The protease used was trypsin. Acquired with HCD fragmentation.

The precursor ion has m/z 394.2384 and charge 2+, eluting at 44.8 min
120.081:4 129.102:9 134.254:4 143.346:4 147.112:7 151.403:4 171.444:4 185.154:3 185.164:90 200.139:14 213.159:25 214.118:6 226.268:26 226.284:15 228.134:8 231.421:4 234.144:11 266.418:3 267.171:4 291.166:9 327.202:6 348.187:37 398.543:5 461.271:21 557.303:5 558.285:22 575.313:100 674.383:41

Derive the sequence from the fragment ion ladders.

Neutral mass 786.462 Da (precursor m/z 394.2384, 2+).

The y-ion series, read from the C-terminus, with a start of 19.018 (water plus a proton):
y1 147.112: +128.094 = K
y2 234.144: +87.032 = S
y3 291.166: +57.022 = G
y4 348.187: +57.021 = G
y5 461.271: +113.084 = L/I
y6 575.313: +114.042 = N
y7 674.383: +99.070 = V
Last y -> MH+ (whole peptide): 113.09 = L/I

b series from the N-terminal end, starting value H+ (1.007):
b2 213.159: +212.152 = perhaps L/I + V (order unknown)
b3 327.202: +114.043 = N

The assignment is LVNLGGSK, and calculation gives its mass as 786.460 Da. The steps do not tell L from I, so the letters chosen there are not shown by the ladders.

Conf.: 99%
Assignments: y1 (147.112), y2 (234.144), y3 (291.166), y4 (348.187), y5 (461.271), y6 (575.313), y7 (674.383), b2 (213.159), b3 (327.202), y1-H2O (129.102), y6-H2O (557.303), y6-NH3 (558.285), a2 (185.164), int. NL-CO (200.139), int. VN (214.118), int. NL (228.134)